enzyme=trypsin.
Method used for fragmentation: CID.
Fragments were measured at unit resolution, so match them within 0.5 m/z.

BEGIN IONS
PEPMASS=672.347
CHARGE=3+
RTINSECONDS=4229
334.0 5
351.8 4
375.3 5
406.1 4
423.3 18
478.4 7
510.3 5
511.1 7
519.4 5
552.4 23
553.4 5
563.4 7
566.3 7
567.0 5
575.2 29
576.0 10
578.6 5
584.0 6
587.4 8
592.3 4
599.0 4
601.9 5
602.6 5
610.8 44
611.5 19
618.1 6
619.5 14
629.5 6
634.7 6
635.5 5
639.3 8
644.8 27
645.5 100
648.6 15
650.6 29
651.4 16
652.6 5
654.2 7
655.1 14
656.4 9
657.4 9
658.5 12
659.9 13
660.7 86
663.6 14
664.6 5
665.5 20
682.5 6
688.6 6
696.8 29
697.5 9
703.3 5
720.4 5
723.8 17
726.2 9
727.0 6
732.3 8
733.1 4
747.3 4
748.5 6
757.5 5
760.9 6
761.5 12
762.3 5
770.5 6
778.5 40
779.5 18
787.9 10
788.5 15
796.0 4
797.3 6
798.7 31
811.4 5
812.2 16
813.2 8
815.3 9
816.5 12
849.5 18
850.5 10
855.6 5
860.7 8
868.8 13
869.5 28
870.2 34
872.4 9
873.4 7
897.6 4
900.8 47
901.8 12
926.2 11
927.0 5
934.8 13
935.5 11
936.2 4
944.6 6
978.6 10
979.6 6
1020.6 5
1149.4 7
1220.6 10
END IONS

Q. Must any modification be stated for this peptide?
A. Yes, the peptide has oxidation on M10.

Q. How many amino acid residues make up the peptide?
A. Residue count: 18.

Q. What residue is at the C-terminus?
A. Lysine (K)

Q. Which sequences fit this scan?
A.
#1 QSGFGKDLGM[+15.9949]EALLEYLK (99%)

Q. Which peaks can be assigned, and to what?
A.
423.3 y3+
519.4 b10++
552.4 y4+
553.4 y4+ iso1
563.4 y9++
610.8 b12-NH3++ or b12-H2O++
619.5 b12++
648.6 y11++
665.5 y5+
720.4 b7+
778.5 y6+
779.5 y6+ iso1
787.9 b15-H2O++
798.7 y14++
815.3 b8-H2O+
849.5 y7+
850.5 y7+ iso1
869.5 b16-H2O++
872.4 y15++ or b9-H2O+
900.8 y16++
926.2 b17-H2O++
978.6 y8+
979.6 y8+ iso1

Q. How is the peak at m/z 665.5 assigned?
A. The peak at m/z 665.5 belongs to y5+, i.e. the last 5 residues (LEYLK), charge 1+.

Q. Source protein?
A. PEST proteolytic signal-containing nuclear protein (CGI_10014314, K1QHH8), residues 961 to 978 (shared; other genes: 1).

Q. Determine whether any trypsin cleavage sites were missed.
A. 1 missed, following K6.

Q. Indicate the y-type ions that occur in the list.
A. y3, y4, y5, y6, y7, y8, y9, y11, y14 and y16.